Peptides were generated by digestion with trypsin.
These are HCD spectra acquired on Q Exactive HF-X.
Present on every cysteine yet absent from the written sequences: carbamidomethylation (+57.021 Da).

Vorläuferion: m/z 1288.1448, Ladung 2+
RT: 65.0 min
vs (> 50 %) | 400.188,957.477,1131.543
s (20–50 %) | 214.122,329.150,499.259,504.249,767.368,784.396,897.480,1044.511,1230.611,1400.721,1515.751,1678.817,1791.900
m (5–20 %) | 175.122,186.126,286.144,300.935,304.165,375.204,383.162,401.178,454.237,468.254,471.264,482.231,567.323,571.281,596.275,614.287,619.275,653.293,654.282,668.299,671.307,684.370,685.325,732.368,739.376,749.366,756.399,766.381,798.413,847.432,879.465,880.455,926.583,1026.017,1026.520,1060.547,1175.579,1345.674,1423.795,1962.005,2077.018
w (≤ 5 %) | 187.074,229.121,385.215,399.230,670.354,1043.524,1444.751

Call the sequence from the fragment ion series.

The precursor appears at m/z 1288.1448 with charge 2+; its neutral mass is 2574.275 Da.

y ions in order from the C-terminus, measured from water plus a proton (19.018):
y1 175.122: +156.104 = R
y2 304.165: +129.043 = E
y3 375.204: +71.039 = A
y4 504.249: +129.045 = E
y5 619.275: +115.026 = D
y6 732.368: +113.093 = L/I
y8 957.477: +225.109 = a gap (could be P + Q, in either order)
y9 1044.511: +87.034 = S
y10 1131.543: +87.032 = S
y11 1230.611: +99.068 = V
y13 1400.721: +170.110 = a gap (could be A + V, or G + L/I, in either order)
y14 1515.751: +115.030 = D
y15 1678.817: +163.066 = Y
y16 1791.900: +113.083 = L/I
y18 1962.005: +170.105 = a gap (could be A + V, or G + L/I, in either order)
What remains between the final y ion and the whole peptide (MH+)? 613.28 = residues left unassigned

For the b series, read from the N-terminus and start from a proton (1.007):
b2 214.122: +213.115 = a gap (could be G + R, or N + V, in either order)
b3 329.150: +115.028 = D
b4 400.188: +71.038 = A
b5 499.259: +99.071 = V
b6 614.287: +115.028 = D
b7 671.307: +57.020 = G
b8 784.396: +113.089 = L/I
b9 897.480: +113.084 = L/I
b10 1060.547: +163.067 = Y
b11 1175.579: +115.032 = D
b13 1345.674: +170.095 = a gap (could be A + V, or G + L/I, in either order)
b14 1444.751: +99.077 = V

So far the sequence reads [gap 213.115]DAVDGLLYD[gap 170.095]VSS[gap 225.109]LDEAER, with masses in place of the unread parts. Any L could be I.

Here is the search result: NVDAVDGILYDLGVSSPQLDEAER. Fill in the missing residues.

The gap of 213.115 is NV, calculated 213.111.
The gap of 170.095 is LG, calculated 170.106.
The gap of 225.109 is PQ, calculated 225.111.
The whole peptide comes to 2574.245 Da, against 2574.275 measured.

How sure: 0.99
Explained peaks: y1+ 175.122 | a2+ 186.126 | int(DA) 187.074 | b2+ 214.122 | int(DL) 229.121 | int(VDA) 286.144 | y2+ 304.165 | b3+ 329.150 | y3+ 375.204 | b4-NH3+ 383.162 | int(VDAV) 385.215 | int(DGIL) 399.230 | b4+ 400.188 | int(PQLD) 454.237 | a5+ 471.264 | b5-NH3+ 482.231 | b5+ 499.259 | y4+ 504.249 | b6-H2O+ 596.275 | b6+ 614.287 | y5+ 619.275 | b7-H2O+ 653.293 | b7-NH3+ 654.282 | b7+ 671.307 | y6+ 732.368 | y14-H2O++ 749.366 | a8+ 756.399 | b8-H2O+ 766.381 | b8-NH3+ 767.368 | b8+ 784.396 | b9-H2O+ 879.465 | b9-NH3+ 880.455 | b9+ 897.480 | y8+ 957.477 | b10-NH3+ 1043.524 | y9+ 1044.511 | b10+ 1060.547 | y10+ 1131.543 | b11+ 1175.579 | y11+ 1230.611 | b13+ 1345.674 | y13+ 1400.721 | b14+ 1444.751 | y14+ 1515.751 | y15+ 1678.817 | y16+ 1791.900 | y18+ 1962.005